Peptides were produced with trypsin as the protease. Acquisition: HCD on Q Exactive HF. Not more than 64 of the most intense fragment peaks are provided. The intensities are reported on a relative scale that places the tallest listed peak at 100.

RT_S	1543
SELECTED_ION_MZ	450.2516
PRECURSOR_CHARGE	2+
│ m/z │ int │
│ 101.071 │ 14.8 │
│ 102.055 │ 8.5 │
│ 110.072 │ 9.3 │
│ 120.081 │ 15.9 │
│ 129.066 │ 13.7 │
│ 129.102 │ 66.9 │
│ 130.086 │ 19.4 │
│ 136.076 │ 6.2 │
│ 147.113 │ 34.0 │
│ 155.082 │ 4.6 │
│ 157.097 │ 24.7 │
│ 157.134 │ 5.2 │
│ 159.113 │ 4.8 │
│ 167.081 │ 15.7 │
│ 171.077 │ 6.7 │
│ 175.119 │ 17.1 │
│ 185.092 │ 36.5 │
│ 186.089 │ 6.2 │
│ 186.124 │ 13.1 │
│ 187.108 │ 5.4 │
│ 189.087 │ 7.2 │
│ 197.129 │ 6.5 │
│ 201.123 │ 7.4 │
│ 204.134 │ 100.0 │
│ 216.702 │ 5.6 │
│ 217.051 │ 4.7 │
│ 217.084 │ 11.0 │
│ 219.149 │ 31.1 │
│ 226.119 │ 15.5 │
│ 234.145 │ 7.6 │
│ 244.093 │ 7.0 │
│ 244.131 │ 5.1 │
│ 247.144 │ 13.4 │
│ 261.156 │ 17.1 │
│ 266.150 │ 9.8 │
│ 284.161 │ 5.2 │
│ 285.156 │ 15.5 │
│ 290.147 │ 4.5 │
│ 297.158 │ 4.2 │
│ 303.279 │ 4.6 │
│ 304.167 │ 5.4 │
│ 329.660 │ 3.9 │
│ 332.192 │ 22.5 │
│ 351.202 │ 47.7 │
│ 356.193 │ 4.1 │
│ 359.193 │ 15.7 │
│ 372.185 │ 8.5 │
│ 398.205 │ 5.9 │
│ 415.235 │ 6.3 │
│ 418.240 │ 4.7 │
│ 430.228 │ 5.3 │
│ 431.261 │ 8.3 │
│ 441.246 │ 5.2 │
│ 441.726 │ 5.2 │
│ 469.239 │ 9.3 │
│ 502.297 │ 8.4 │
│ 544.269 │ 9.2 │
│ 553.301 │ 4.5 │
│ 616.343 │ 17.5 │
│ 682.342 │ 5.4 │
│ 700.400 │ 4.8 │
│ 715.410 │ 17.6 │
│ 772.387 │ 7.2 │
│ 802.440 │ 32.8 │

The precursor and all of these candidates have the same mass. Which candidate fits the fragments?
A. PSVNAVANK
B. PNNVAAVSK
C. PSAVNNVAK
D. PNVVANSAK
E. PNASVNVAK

PSVNAVANK, candidate A. Matching the b and y ions to the spectrum gives 12 for A, 3 for B, 7 for C, 3 for D and 5 for E.

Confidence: 0.99
Peak annotations:
* 129.102 = y1-H2O
* 130.086 = y1-NH3
* 147.113 = y1
* 157.097 = a2
* 167.081 = b2-H2O
* 185.092 = b2
* 244.131 = y2-NH3
* 261.156 = y2
* 266.150 = b3-H2O
* 284.161 = b3
* 285.156 = int VNA
* 332.192 = y3
* 356.193 = int NAVA
* 372.185 = int SVNA
* 398.205 = b4
* 431.261 = y4
* 441.246 = p-H2O++
* 469.239 = b5
* 502.297 = y5
* 616.343 = y6
* 715.410 = y7
* 802.440 = y8